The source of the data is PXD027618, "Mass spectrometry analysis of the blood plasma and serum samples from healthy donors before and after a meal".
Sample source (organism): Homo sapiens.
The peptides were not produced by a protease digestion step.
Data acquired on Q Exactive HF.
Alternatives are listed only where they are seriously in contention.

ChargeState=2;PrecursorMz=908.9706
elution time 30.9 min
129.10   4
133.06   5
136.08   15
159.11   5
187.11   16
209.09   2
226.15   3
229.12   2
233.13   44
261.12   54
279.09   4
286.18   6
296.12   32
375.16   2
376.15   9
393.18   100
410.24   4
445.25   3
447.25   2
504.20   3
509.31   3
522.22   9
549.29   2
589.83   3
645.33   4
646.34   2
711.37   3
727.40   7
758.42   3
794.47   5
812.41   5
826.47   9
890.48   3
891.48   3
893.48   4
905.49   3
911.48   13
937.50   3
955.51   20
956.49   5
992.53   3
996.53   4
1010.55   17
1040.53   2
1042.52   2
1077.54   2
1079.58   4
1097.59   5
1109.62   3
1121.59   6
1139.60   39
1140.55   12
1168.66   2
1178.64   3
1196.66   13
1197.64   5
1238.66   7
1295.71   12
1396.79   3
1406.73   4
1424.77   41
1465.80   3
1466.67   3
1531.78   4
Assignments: 133.06 (y(1)), 296.12 (y(2)), 393.18 (y(3)), 522.22 (y(4)), 1531.78 (y(14)), 187.11 (b(2)), 286.18 (b(3)), 794.47 (b(8)), 996.53 (b(10)), 1097.59 (b(11)), 549.29 (b(11)^2+), 1196.66 (b(12)), 1295.71 (b(13)), 1424.77 (b(14)), 279.09 (y(2)-NH3), 375.16 (y(3)-H2O), 376.15 (y(3)-NH3), 504.20 (y(4)-H2O), 1079.58 (b(11)-H2O), 1178.64 (b(12)-H2O), 589.83 (b(12)-H2O^2+), 1406.73 (b(14)-H2O), 159.11 (a(2)), 1168.66 (a(12)), 226.15 (int(PK)), 233.13 (int(PY-CO)), 261.12 (int(PY)), 136.08 (immonium Y)
Sequence: SVVPSPKVSDTVVEPYN, very high, 99%
Precursor mass error: +0.7 ppm
Matched intensity: 66%
Backbone bonds with an ion: 10 of 16
Neutral mass: 1815.927 Da
Residues the ladder does not order: S1-V2, P4-V8, S9-D10